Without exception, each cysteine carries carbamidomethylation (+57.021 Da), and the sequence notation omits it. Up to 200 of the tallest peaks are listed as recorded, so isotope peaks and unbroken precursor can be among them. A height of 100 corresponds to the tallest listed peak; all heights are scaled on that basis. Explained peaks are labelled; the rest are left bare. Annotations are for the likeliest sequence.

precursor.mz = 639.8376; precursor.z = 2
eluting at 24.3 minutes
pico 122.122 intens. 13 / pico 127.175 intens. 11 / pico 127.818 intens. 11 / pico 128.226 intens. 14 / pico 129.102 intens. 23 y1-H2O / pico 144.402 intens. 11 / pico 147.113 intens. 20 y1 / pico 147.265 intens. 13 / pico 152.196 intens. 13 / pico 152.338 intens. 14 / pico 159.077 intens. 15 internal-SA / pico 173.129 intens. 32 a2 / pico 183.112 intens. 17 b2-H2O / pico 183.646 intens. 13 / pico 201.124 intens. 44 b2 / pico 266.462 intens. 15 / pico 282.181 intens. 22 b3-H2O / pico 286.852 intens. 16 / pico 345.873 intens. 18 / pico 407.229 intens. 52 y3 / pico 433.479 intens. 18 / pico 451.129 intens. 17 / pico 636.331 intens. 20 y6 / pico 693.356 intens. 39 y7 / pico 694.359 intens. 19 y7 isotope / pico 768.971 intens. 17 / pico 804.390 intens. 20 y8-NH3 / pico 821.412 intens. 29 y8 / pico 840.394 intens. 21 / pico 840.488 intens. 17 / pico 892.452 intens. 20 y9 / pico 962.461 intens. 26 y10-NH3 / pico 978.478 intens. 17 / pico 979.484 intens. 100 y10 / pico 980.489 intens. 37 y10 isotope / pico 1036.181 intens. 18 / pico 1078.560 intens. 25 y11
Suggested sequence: ISVSAQGGTAPYK 0.99
Formula: C56H91N15O19; Precursor mass error: -0.7 ppm; Explained intensity: 66%; Bonds covered: 8 of 12; Cleavage: one end was not made by the enzyme; Residues whose order the peaks leave open: I1-S2, G8-A10, P11-Y12

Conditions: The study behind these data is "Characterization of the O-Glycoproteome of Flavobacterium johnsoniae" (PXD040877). The origin of the sample is Flavobacterium johnsoniae UW101. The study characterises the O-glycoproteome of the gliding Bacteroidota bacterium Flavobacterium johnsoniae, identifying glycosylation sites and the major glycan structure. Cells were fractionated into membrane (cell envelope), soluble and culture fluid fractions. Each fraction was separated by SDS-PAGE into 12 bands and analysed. Recorded for this sample: strain: UW101; extract: SDS-PAGE gel bands, trypsin digest. Digestion: trypsin. Spectra were acquired on Orbitrap Fusion Lumos.